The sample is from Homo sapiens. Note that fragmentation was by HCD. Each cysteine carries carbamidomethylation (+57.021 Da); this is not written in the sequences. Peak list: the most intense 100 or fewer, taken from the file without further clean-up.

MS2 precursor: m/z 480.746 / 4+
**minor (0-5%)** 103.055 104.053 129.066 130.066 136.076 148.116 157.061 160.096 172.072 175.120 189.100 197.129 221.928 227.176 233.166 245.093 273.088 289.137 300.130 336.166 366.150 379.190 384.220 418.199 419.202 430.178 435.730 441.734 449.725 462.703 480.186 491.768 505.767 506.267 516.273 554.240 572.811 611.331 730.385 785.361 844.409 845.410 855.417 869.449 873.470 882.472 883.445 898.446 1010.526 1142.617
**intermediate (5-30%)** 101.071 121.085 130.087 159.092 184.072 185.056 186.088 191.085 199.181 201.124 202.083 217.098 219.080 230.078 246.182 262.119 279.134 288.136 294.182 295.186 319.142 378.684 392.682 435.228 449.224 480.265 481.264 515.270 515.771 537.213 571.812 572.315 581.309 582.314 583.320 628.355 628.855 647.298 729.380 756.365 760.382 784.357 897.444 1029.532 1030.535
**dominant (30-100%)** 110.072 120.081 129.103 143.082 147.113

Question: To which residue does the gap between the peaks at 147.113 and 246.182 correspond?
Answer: A gap of 99.069 fits valine (V), residue mass 99.068.

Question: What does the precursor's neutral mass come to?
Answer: 1918.955 Da, the result of (m/z minus 1.00728) times 4.

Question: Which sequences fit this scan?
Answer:
#1 SMFNGQLLFDRPMHVK (prob. 0.99)

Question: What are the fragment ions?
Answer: imm(F) at 120.081 | y1 at 147.113 | y1-H2O at 129.103 | imm(H) at 110.072 | a2 at 191.085 | y8^2 at 515.270 | y1-NH3 at 130.087 | y9^2 at 571.812 | b2 at 219.080 | y2 at 246.182 | y8^2 13C at 515.771 | y9^2 13C at 572.315 | FNG internal at 319.142 | y10^2 at 628.355 | imm(F) 13C at 121.085 | y8 at 1029.532 | FN internal at 262.119 | LL-CO internal at 199.181 | b5 at 537.213 | y8 13C at 1030.535 | imm(Q) at 101.071 | GQ internal at 186.088 | y10^2 13C at 628.855 | y7^2 at 441.734 | b3 at 366.150 | NGQ internal at 300.130 | imm(M) at 104.053 | y8-H2O^2 at 506.267 | LL internal at 227.176 | y7 at 882.472 | y6^2 at 384.220 | y5 at 611.331 | NG internal at 172.072 | y1 13C at 148.116 | y9 at 1142.617 | y8^2 13C2 at 516.273 | y9^2 13C2 at 572.811 | FDR internal at 419.202

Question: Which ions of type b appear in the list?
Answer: b2, b3 and b5.

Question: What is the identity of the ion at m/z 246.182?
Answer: The peak at m/z 246.182 is y2: the last 2 residues (VK), charge 1+.

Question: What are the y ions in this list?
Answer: y1, y2, y5, y6, y7, y8, y9 and y10.